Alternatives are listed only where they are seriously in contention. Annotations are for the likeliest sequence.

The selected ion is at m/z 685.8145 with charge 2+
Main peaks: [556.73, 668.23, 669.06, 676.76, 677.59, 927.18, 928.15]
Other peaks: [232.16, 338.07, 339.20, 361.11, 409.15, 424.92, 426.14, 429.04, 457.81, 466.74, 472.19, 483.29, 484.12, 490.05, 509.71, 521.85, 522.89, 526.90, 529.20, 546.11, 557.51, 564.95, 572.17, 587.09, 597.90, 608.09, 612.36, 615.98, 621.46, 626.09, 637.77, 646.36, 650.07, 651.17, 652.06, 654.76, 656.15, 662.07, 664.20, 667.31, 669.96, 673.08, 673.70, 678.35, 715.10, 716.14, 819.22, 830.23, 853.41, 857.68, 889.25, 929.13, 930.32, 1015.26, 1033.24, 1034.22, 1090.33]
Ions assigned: y2 338.07, y5 715.10, y6 830.23, y7 927.18, y9++ 556.73, b6 656.15, b9 1033.24, b4-H2O 426.14, b9-H2O 1015.26, precursor-H2O++ 676.76, y5 iso1 716.14, y7 iso1 928.15, b9 iso1 1034.22
Putative peptide: EEGKPDTFEYR 0.98
Chemical formula: C60H87N15O22 | Precursor mass error: -0.4 ppm | Intensity explained: 53% | Backbone bonds with an ion: 5 of 10 | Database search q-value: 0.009 | Measured neutral mass: 1369.614 Da | Order taken from the database: G3-K4, T7-E9, Y10-R11

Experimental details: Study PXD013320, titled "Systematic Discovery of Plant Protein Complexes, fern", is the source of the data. Species: Ceratopteris richardii. Conditions of this sample: run type: fraction series; material: frond extract; extract: native extract, size exclusion chromatography. Cleavage enzyme: trypsin. Spectra from Orbitrap Fusion. MS2 resolution: low (0.5 m/z tolerance).